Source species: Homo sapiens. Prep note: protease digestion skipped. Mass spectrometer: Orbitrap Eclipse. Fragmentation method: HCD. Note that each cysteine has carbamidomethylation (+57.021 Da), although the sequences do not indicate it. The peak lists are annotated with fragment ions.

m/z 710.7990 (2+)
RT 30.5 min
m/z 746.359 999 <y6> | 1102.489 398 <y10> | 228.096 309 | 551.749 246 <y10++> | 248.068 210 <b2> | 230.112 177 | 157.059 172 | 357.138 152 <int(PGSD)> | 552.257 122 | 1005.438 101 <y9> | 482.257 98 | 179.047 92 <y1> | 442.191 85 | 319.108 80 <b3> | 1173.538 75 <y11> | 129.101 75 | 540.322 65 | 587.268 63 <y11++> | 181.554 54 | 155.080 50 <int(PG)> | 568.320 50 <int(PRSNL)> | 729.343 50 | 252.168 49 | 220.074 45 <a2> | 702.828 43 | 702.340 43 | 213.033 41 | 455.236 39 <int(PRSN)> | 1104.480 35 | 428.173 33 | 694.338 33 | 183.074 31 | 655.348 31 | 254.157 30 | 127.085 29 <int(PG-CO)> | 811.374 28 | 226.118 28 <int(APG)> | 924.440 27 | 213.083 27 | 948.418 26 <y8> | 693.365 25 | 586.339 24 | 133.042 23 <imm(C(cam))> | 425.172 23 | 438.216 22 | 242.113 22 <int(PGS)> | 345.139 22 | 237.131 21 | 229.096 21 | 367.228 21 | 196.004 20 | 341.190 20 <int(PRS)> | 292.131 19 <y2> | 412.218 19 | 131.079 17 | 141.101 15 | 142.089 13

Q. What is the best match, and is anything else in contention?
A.
1) SCAPGSDPRSNLC	99%

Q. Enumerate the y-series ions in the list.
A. y1, y2, y6, y8, y9, y10 and y11.

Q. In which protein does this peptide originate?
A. Lactotransferrin (LTF, P02788), residues 511 to 523.